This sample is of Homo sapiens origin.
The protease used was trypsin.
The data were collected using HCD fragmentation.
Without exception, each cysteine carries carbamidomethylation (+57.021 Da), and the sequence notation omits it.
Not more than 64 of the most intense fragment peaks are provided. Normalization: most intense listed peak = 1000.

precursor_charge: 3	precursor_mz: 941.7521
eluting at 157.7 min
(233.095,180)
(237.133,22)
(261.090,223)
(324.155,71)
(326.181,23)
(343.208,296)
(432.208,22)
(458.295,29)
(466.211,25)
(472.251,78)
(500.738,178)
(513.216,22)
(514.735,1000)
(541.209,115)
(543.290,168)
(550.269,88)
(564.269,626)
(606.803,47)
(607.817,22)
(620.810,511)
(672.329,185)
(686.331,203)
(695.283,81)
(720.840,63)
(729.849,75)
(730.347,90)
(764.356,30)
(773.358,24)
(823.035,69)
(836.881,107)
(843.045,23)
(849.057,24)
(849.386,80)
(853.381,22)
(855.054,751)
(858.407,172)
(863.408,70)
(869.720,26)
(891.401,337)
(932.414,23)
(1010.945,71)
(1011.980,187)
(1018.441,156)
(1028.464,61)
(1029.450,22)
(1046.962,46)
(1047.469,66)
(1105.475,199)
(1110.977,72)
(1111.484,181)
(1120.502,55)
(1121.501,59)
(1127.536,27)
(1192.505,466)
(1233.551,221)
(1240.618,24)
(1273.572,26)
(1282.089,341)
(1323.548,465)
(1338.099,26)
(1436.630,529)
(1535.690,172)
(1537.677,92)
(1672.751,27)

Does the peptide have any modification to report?
No reportable modification.

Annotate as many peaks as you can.
y3 (343.208), y4 (472.251), y5 (543.290), y6 (672.329), y7 (858.407), y8 (1018.441), y9 (1105.475), y10 (1192.505), y11 (1323.548), y12 (1436.630), y13 (1535.690), y14 (1672.751), y14^2 (836.881), y18^2 (1011.980), y20^2 (1120.502), y22^2 (1233.551), y23^2 (1282.089), y23^3 (855.054), b2 (261.090), y3-NH3 (326.181), y23-NH3^2 (1273.572), y24-NH3^2 (1338.099), a2 (233.095), int. VH (237.133), int. EPP (324.155), int. PPEGC (541.209)

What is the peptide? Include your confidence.
MEPPEGCPGPVHVLMSSCWEAEPAR
Posterior probability: 99%